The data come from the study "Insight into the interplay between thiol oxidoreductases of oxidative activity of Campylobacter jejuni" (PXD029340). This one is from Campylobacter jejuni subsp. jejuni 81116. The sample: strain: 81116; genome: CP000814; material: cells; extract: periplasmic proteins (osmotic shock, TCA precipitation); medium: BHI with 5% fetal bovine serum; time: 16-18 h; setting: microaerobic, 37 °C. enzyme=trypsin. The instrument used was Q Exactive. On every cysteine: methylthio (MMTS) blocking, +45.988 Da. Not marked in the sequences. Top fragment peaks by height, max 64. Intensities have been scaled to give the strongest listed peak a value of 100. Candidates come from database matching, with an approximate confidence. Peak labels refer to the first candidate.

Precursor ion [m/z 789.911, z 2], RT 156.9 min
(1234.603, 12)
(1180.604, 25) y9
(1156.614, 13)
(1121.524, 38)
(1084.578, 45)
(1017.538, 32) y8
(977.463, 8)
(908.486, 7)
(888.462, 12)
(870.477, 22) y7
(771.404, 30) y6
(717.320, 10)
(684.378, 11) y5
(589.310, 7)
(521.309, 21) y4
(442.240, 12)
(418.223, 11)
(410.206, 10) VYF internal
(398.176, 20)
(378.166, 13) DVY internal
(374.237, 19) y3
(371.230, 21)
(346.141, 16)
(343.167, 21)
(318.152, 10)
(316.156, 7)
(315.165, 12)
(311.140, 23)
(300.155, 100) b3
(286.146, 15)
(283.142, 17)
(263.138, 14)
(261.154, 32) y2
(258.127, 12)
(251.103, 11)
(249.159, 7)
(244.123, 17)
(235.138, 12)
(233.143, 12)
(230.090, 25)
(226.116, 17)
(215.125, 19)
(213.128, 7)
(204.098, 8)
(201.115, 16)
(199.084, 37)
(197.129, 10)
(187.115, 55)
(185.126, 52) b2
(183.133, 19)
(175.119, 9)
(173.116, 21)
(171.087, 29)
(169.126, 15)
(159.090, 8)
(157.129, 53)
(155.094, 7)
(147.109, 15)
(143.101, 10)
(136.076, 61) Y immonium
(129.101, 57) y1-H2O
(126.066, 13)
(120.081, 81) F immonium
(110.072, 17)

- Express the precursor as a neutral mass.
  1577.807 Da, obtained as 2 × (m/z − 1.00728).

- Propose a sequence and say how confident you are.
  LADVYFVSYFLNK [very strong]